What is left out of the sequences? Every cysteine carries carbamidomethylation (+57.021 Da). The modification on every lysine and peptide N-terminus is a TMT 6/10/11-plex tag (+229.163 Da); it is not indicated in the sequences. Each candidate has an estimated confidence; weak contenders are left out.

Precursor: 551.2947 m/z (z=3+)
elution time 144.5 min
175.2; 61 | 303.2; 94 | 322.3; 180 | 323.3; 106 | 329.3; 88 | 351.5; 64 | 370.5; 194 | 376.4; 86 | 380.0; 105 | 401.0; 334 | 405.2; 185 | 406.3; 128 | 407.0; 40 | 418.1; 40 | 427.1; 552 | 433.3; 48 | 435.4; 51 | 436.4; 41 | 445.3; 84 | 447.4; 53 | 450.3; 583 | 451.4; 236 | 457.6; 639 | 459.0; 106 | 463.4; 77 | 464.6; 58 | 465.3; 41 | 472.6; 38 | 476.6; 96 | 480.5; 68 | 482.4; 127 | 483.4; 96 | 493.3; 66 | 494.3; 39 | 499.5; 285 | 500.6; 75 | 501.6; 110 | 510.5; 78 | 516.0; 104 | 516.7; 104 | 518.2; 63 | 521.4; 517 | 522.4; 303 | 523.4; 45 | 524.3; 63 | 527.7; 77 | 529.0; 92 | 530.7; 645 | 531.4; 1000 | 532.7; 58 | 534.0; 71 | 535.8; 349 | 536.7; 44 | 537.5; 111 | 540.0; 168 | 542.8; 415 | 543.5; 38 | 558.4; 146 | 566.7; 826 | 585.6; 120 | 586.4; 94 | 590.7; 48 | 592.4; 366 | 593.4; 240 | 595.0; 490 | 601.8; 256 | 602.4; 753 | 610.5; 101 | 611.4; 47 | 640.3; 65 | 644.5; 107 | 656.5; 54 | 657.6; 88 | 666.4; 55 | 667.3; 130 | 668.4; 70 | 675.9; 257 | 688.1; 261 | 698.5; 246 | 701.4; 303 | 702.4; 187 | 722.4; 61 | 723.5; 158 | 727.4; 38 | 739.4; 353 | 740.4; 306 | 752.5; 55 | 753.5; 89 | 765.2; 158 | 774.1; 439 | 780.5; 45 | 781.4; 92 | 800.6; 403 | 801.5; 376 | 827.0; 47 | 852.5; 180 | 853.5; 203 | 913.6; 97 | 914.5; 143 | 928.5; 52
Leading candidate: IDNEVLM[Oxidation]AAFQR
P(correct): 0.99
PTMs: oxidation on M7
Elemental formula: C69[13C]4H119N18[15N]O22S
Monoisotopic mass: 1650.8602 Da
Matched intensity: 34%
Bonds covered: 8 of 11
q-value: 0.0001
Order taken from the database: I1-E4
Identified fragments:
- y(1)+, 175.2
- y(2)+, 303.2
- y(6)++, 370.5
- y(7)++, 427.1
- y(3)-NH3+, 433.3
- y(3)+, 450.3
- y(3)+ iso1, 451.4
- b(6)++, 457.6
- y(8)++, 476.6
- y(4)+, 521.4
- b(7)++, 530.7
- b(8)++, 566.7
- y(5)+, 592.4
- b(4)+, 701.4
- y(6)-NH3+, 722.4
- y(6)+ or b(11)++, 739.4
- b(5)+, 800.6
- y(7)+, 852.5
- b(6)+, 913.6

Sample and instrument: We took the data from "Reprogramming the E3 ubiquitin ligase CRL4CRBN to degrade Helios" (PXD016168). The biological source of the sample is Homo sapiens. Sample details: run type: fraction series; strain: Jurkat; material: cells; health: T-cell acute lymphoblastic leukemia cell line; time: 4 hours; tmt channels: vehicle (DMSO) x3, ALV1 1 µM, ALV2 1 µM; fraction: 21. Proteins were subjected to digestion with trypsin. These are CID spectra acquired on Orbitrap Fusion Lumos. Low-resolution MS/MS; allow 0.5 m/z on fragment masses.